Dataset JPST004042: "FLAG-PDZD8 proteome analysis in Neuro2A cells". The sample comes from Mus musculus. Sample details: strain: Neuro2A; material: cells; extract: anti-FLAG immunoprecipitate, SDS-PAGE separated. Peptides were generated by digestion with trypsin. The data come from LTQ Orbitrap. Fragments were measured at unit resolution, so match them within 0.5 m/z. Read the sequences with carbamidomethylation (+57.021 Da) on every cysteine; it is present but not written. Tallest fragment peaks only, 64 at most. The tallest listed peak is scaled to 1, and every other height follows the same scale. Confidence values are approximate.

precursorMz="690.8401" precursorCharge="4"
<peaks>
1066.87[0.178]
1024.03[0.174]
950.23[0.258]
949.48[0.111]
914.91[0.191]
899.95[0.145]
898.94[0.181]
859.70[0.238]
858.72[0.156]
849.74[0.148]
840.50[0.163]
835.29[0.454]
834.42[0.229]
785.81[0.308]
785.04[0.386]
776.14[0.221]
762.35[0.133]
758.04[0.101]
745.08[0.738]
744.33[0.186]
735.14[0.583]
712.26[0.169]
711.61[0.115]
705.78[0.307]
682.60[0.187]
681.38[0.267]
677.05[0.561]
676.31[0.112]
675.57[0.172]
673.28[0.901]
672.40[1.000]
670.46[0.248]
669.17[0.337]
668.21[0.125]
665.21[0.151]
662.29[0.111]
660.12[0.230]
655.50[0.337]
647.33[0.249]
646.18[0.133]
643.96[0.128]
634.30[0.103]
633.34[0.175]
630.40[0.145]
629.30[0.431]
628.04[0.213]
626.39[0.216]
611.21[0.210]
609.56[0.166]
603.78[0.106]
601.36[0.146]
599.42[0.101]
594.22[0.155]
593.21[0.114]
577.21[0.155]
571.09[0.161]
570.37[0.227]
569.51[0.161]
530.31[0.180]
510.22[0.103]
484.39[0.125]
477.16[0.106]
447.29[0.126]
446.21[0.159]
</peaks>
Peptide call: none found